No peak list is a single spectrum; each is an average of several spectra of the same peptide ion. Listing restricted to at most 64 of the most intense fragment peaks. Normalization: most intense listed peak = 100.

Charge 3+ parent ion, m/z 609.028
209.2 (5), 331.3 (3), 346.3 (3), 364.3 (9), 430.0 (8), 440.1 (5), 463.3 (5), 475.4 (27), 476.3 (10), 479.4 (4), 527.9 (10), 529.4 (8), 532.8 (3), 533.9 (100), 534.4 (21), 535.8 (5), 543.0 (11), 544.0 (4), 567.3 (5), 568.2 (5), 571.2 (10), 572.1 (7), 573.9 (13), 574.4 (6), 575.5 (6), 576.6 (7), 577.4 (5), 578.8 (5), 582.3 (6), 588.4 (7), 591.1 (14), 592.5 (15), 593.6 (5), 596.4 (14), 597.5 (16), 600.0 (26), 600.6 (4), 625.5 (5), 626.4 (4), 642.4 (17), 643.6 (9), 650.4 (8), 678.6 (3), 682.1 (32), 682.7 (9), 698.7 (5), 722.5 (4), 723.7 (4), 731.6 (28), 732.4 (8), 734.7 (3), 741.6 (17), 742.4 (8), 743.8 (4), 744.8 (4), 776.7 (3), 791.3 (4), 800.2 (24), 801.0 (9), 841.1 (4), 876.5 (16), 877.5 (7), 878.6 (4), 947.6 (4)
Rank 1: ILHVLNADAHVIVVSPK (0.99)
Modified residues: none
Theoretical neutral mass: 1824.0622 Da
Matched intensity: 52%
Bonds covered: 9 of 16
Source protein: Siroheme biosynthesis protein met8 (met8, O14172)
Order taken from the database: L5-D8, S15-K17
Interpreted peaks: [(209.2, "b2-H2O"), (331.3, "y3"), (364.3, "b3"), (463.3, "b4"), (475.4, "y9 2+"), (529.4, "y5"), (533.9, "y15 3+ or b10-H2O 2+"), (543.0, "b10 2+"), (592.5, "b11 2+"), (642.4, "y6"), (643.6, "y6 isotope"), (682.1, "y13 2+"), (731.6, "y14 2+"), (741.6, "y7"), (742.4, "y7 isotope"), (800.2, "y15 2+"), (876.5, "b8"), (877.5, "b8 isotope"), (947.6, "b9")]

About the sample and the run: Organism: Schizosaccharomyces pombe. Frag. method: CID. Fragment masses are of low resolution, good to about 0.5 m/z.